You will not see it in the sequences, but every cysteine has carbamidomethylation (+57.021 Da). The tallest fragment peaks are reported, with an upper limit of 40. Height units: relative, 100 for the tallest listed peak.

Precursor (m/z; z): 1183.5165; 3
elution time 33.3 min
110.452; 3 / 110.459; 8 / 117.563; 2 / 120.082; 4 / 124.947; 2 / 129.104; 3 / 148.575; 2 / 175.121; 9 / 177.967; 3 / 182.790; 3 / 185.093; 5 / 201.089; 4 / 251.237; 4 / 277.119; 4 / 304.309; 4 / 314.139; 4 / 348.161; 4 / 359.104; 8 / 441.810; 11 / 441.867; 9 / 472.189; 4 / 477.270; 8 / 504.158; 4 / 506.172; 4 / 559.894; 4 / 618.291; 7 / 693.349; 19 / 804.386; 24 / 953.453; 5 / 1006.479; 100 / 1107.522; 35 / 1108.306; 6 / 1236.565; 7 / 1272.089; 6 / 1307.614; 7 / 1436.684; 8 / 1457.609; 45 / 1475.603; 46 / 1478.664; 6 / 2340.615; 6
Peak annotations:
477.270,y4
693.349,y6
1006.479,y9
1107.522,y10
1236.565,y11
1307.614,y12
129.104,y1-H2O
201.089,internal EA
277.119,internal FE
314.139,internal PTD
348.161,internal FEA
120.082,F immonium
Leading candidate: KYQEQHSVM[+15.9949]CKICEQFEAETPTDSETTQK
Probability: 60%
Lower-ranked matches: none of these (prob. 40%)

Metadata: Sample from Homo sapiens. Fragmentation by HCD.